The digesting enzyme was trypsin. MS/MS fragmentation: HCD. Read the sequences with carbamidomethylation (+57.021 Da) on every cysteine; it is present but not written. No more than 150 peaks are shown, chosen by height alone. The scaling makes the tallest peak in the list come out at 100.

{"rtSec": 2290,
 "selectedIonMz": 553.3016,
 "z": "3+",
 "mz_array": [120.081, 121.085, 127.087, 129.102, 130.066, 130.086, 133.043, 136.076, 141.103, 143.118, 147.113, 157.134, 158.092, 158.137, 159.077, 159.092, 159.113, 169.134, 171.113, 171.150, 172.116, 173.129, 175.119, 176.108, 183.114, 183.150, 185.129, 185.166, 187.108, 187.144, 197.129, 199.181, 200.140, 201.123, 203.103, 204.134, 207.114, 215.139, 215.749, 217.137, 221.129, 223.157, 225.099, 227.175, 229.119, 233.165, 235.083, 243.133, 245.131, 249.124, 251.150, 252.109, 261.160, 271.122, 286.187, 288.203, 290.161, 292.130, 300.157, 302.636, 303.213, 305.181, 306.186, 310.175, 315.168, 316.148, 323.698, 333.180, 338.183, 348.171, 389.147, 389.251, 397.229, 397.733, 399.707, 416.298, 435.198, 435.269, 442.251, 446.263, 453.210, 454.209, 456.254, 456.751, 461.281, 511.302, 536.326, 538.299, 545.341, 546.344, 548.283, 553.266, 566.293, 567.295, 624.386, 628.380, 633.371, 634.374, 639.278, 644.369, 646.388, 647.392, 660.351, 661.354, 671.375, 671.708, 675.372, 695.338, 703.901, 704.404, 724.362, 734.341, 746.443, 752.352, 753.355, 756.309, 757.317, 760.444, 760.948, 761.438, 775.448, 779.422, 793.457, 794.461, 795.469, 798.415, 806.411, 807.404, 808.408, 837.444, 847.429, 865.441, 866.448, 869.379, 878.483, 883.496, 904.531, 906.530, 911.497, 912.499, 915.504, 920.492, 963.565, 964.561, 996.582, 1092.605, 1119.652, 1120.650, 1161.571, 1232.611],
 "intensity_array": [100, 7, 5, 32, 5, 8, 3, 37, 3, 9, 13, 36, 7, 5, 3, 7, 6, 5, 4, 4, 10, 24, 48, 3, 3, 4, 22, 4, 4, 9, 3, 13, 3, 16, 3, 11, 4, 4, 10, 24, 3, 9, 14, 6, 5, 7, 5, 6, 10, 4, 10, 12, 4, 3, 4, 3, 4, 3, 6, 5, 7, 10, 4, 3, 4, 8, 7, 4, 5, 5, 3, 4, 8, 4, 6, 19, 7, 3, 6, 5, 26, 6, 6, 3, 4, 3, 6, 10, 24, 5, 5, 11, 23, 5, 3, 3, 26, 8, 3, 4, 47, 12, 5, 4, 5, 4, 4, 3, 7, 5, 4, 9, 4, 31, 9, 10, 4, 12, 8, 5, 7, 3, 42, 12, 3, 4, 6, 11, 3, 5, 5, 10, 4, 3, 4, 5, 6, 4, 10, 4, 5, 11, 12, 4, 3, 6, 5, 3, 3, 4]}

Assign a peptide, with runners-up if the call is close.
HSLDIEGLFTEIKR (0.99)

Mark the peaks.
120.081: imm F
175.119: y1
646.388: y5
793.457: y6
752.352: b7
453.210: b4
545.341: y4
173.129: internal-SL-CO
566.293: b5
416.298: y3
201.123: internal-SL
225.099: b2
647.392: y5 isotope
963.565: y8
794.461: y6 isotope
538.299: a5
865.441: b8
753.355: b7 isotope
734.341: b7-H2O
143.118: internal-GL-CO
397.229: y6^2
316.148: internal-SLD
435.198: b4-H2O
233.165: internal-LF-CO
303.213: y2
775.448: y6-H2O
121.085: imm F isotope
158.092: y1-NH3
323.698: y5^2
1092.605: y9
243.133: internal-IE
300.157: internal-IEG
454.209: b4 isotope
548.283: b5-H2O
338.183: b3
837.444: a8
847.429: b8-H2O
229.119: internal-LD
546.344: y4 isotope
567.295: b5 isotope
348.171: b6^2
215.139: internal-IE-CO
964.561: y8 isotope
249.124: internal-FT
397.733: y6^2 isotope
171.113: internal-GL
286.187: y2-NH3
724.362: a7
261.160: internal-LF
866.448: b8 isotope
221.129: internal-FT-CO
183.114: internal-SL-H2O
200.140: y3-NH3^2
795.469: y6 2nd isotope
628.380: y5-H2O
695.338: b6

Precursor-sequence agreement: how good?
The calculated m/z comes out at 553.3018, for an error of -0.3 ppm.

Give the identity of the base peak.
The signal at m/z 120.081 corresponds to imm F, namely the immonium ion of phenylalanine.

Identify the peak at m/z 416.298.
The m/z 416.298 peak is y3, meaning the last 3 residues (IKR), charge 1+.

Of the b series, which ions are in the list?
b2, b3, b4, b5, b6, b7 and b8.